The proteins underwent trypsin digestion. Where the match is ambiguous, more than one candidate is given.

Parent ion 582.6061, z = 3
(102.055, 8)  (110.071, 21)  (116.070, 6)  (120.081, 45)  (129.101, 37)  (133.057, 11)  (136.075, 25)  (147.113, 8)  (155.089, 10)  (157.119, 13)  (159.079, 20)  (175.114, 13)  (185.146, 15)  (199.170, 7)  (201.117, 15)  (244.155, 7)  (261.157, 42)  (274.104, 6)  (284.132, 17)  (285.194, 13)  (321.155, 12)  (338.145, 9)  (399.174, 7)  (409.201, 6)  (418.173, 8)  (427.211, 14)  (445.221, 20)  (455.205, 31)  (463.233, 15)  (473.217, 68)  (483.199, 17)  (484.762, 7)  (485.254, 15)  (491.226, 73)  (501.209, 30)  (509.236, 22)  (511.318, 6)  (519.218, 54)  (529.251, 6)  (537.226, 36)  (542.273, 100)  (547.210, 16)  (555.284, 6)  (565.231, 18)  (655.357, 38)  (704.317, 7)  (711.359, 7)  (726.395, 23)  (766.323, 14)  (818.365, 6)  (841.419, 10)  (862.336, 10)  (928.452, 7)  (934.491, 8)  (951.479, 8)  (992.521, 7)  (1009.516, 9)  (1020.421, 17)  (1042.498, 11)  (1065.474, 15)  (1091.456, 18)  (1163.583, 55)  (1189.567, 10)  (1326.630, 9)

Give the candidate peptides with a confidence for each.
SAFNHFNSDALGFYR (0.99)

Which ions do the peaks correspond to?
H immonium (110.071), F immonium (120.081), Y immonium (136.075), b_2 (159.079), internal SDA (274.104), y_2-NH3 (321.155), y_3 (485.254), b_10-H2O++ (537.226), y_4 (542.273), y_5 (655.357), b_6 (704.317), y_6 (726.395), b_7 (818.365), y_7 (841.419), y_8 (928.452), b_9 (1020.421), y_9 (1042.498), b_10 (1091.456), y_10 (1189.567), y_11 (1326.630)

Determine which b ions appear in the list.
b2, b6, b7, b9 and b10.

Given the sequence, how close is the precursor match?
Theory gives m/z 582.6059; the error is then +0.4 ppm.

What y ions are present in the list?
y3, y4, y5, y6, y7, y8, y9, y10 and y11.